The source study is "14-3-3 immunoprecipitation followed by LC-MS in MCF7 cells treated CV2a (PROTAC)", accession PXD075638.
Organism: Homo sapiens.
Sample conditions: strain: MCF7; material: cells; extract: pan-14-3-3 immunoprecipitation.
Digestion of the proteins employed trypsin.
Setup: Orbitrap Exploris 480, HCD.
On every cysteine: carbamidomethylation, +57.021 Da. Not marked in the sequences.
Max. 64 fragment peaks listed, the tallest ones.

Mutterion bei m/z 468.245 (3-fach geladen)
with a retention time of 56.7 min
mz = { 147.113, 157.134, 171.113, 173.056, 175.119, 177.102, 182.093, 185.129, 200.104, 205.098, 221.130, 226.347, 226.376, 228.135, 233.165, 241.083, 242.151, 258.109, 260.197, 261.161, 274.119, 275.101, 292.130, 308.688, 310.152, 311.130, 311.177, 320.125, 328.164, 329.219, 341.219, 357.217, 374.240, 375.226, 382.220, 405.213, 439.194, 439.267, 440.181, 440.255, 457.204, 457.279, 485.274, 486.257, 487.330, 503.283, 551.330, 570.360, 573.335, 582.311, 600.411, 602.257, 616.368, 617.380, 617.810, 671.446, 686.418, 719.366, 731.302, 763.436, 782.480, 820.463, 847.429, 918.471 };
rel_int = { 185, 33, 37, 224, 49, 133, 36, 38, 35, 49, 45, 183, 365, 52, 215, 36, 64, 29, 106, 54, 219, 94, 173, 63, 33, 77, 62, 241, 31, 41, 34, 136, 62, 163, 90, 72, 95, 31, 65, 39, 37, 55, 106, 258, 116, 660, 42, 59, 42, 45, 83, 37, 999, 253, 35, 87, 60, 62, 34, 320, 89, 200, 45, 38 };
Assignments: 147.113 -> y1+; 260.197 -> y2+; 357.217 -> y3-NH3+; 374.240 -> y3+; 440.181 -> b4+; 487.330 -> y4+; 600.411 -> y5+; 671.446 -> y6+; 782.480 -> y7-H2O+
Proposed peptides:
- [Gln->pyro-Glu]-QAQEYEALLNIK | very likely
Calculated mass: 1401.7140 Da | Protein: Keratin, type I cytoskeletal 18 (KRT18, P05783) | Species: Homo sapiens | Order not fixed by the main ion series: Q1-E4, Y5-E6